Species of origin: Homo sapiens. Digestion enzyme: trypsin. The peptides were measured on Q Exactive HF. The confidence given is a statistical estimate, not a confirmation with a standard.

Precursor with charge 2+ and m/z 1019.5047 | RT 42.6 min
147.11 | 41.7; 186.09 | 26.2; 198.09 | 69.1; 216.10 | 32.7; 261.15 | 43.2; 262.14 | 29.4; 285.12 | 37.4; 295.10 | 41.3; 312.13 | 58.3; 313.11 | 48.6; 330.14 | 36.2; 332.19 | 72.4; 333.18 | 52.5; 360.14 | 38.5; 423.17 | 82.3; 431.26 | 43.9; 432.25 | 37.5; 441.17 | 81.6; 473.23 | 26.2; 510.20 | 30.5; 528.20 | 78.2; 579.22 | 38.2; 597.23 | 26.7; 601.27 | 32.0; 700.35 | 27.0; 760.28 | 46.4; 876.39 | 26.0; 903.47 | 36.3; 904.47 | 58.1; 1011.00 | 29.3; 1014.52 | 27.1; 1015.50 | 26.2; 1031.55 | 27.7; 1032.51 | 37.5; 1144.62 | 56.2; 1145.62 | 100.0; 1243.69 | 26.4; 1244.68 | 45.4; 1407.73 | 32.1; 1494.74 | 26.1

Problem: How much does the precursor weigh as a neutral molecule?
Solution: 2036.995 Da, which is the difference m/z − 1.00728 multiplied by 2.

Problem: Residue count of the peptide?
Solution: Its length is 19 residues.

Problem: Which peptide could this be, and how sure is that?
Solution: QGGSQSSYVLQTEELVANK
Posterior probability: 0.99
Could also be: nothing close

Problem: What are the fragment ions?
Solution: b5-NH3 at 441.17, b6-NH3 at 528.20, y3 at 332.19, internal SQ-H2O at 198.09, b4-H2O at 312.13, y10 at 1144.62, b4-NH3 at 313.11, y4 at 431.26, y2 at 261.15, y1 at 147.11, internal TEE at 360.14, y8 at 903.47, b4 at 330.14, internal SQ at 216.10, prec-NH3(2+) at 1011.00, y9 at 1031.55, y9-NH3 at 1014.52, y11 at 1243.69, b2 at 186.09, b9-H2O at 876.39

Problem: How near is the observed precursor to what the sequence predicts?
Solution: Computed m/z 1019.5080, giving -3.2 ppm error.

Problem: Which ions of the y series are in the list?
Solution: y1, y2, y3, y4, y8, y9, y10 and y11.

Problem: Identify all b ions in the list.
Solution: b2 and b4.

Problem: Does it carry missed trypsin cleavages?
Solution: None.